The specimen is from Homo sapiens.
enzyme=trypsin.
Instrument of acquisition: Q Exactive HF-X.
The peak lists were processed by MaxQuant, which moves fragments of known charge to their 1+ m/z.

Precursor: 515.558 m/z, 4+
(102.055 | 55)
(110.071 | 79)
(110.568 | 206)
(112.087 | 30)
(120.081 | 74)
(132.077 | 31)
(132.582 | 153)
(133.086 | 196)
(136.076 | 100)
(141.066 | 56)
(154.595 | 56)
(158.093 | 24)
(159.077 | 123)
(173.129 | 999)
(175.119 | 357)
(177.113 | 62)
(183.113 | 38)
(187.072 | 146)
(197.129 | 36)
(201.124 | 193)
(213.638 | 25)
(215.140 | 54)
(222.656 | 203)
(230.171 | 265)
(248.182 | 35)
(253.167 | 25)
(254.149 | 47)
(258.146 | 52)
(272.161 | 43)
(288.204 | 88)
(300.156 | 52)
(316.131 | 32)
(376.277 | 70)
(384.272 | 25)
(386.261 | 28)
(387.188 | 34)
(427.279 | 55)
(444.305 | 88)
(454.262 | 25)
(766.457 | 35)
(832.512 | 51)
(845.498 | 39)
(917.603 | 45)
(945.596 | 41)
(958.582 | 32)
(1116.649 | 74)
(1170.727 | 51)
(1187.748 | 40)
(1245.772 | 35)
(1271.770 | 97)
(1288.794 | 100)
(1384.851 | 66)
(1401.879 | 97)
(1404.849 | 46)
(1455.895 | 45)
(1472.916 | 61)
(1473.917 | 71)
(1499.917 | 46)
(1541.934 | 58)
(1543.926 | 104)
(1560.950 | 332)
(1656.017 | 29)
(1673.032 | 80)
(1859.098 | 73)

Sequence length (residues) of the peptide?
It has 17 residues.

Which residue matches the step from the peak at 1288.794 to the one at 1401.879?
The spacing of 113.085 matches leucine or isoleucine (L/I), whose residue mass is 113.084.

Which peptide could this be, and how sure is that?
SLGEISALTSK(+229.16)LADLRR
Confidence: confident, 99%
Close rivals: -

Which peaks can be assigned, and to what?
102.055 Imm-E
112.087 Imm-R-NH3
141.066 internal-SA-H2O
158.093 y(1)-NH3
159.077 internal-SA
173.129 a(2)
175.119 y(1)
183.113 b(2)-H2O
187.072 internal-GE
197.129 internal-LT-H2O
201.124 b(2)
215.140 internal-LT
222.656 y(3)++
230.171 cleaved tag
254.149 internal-ISA-H2O
258.146 b(3)
272.161 internal-ISA
300.156 internal-LGE
387.188 b(4)
427.279 y(3)-NH3
444.305 y(3)
1170.727 y(8)-NH3
1187.748 y(8)
1271.770 y(9)-NH3
1288.794 y(9)
1384.851 y(10)-NH3
1401.879 y(10)
1455.895 y(11)-NH3
1472.916 y(11)
1473.917 y(11) iso1
1541.934 y(12)-H2O
1656.017 y(13)-NH3
1673.032 y(13)
1859.098 y(15)

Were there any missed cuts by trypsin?
2, located after K11 and R16.

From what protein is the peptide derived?
Vinculin (VCL, P18206), residues 434 to 450.

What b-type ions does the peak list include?
b2, b3 and b4.